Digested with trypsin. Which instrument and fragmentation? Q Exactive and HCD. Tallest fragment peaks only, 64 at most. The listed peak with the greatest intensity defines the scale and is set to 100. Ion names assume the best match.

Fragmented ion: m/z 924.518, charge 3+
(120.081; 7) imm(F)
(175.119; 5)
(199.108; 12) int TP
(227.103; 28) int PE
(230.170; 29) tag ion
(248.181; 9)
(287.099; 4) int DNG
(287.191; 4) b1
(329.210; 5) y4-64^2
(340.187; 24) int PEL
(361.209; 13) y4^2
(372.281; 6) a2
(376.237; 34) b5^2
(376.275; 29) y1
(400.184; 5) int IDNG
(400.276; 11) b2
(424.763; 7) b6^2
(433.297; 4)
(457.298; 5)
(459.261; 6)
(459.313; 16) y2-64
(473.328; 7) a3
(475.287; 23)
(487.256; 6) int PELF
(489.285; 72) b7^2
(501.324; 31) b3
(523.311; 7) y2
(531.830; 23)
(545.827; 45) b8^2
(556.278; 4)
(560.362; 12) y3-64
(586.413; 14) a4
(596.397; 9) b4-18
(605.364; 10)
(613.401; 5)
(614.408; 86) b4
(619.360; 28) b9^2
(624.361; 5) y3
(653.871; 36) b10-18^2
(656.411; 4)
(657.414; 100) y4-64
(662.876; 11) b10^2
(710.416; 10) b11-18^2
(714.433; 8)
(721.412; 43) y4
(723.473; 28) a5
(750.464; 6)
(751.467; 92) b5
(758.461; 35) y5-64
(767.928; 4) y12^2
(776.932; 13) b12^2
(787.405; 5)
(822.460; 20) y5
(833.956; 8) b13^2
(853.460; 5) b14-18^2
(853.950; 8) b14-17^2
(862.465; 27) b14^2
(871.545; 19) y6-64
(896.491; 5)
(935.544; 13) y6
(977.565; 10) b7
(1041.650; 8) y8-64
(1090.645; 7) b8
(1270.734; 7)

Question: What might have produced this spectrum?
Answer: {"[+229.1629]-GITLHPELFSIDNGLLTPTM[+15.9949]K[+229.1629]": "99%"}

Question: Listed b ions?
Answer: b1, b2, b3, b4, b5, b6, b7, b8, b9, b10, b12, b13 and b14.

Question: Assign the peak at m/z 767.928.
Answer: m/z: 767.928 | Ion: y12^2 | Description: the last 12 residues (SIDNGLLTPTMK), charge 2+

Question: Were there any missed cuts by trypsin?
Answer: Missed sites: 0.